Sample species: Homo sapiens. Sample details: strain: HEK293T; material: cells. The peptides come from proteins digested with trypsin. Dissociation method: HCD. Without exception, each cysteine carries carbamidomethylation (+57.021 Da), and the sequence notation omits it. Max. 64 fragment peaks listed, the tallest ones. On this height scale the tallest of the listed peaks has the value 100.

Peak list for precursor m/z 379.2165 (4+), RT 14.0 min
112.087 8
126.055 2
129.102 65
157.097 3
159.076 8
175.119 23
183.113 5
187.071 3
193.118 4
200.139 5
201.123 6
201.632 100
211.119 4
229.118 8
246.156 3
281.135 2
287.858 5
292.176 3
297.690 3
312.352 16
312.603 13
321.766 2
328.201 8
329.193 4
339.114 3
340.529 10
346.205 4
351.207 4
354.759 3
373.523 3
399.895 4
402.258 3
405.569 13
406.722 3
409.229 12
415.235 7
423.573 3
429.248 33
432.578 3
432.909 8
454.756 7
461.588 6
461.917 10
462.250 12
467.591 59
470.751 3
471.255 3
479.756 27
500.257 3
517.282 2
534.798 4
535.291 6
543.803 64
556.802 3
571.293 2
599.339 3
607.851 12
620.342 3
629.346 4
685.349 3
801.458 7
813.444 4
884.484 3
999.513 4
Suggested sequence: IDAKKEQLADARR
Match probability: 99%
Modifications: none
Chemical formula: C63H112N22O21
Monoisotopic mass: 1512.8372 Da
Bond coverage: 10 of 12
Source protein: DNA topoisomerase 1 (TOP1, P11387)
Protein positions: 651-663
Precursor neutral mass: 1512.837 Da
Matched peaks: 175.12 is y1 +R, 402.26 is y3 +AR, 201.63 is y3 2+, 517.28 is y4 +D, 351.21 is y6 2+ +LA, 415.24 is y7 2+ +Q, 479.76 is y8 2+ +E, 543.80 is y9 2+ +K, 607.85 is y10 2+ +K, 405.57 is y10 3+, 429.25 is y11 3+ +A, 467.59 is y12 3+ +D, 229.12 is b2 +ID, 813.44 is b7, 556.80 is b10 2+ +LAD, 193.12 is y3-NH3 2+, 500.26 is y4-NH3, 571.29 is y5-NH3, 406.72 is y7-NH3 2+, 470.75 is y8-H2O 2+, 534.80 is y9-H2O 2+, 535.29 is y9-NH3 2+, 599.34 is y10-NH3 2+, 201.12 is a2, 159.08 is int. DA-CO, 187.07 is int. DA, 200.14 is int. AK, 112.09 is immonium R-NH3, 471.26 is y8-H2O 2+ M+1